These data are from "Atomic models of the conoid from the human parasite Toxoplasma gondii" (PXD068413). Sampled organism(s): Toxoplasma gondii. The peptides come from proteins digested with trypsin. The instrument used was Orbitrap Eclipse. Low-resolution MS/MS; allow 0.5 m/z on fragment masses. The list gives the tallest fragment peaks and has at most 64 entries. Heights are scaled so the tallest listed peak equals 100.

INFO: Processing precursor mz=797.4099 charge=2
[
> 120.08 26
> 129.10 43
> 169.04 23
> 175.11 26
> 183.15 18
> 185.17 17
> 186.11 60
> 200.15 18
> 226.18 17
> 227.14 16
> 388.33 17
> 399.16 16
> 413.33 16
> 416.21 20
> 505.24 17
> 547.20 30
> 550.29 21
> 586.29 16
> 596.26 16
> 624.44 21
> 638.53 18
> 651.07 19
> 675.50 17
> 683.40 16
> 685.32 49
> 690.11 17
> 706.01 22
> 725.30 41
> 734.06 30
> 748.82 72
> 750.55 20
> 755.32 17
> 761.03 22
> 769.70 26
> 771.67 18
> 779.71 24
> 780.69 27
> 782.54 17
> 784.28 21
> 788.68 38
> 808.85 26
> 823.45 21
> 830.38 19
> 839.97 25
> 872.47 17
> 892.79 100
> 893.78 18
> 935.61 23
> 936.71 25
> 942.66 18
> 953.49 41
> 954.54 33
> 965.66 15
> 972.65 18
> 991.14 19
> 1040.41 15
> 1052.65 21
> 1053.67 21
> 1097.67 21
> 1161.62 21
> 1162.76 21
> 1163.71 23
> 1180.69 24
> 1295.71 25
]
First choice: GQIDQVDITYSNIK
Certainty: confident, 99%
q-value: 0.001; Organism: Toxoplasma gondii; Neutral mass: 1592.805 Da; Residues the ladder does not order: G1-Q2, D7-I8, Y10-K14
Labelled peaks:
m/z 624.44: y5
m/z 725.30: y6 +T
m/z 953.49: y8 +DI
m/z 1052.65: y9 +V
m/z 1180.69: y10 +Q
m/z 1295.71: y11 +D
m/z 186.11: b2 +GQ
m/z 129.10: y1-H2O
m/z 169.04: b2-NH3
m/z 788.68: prec-H2O++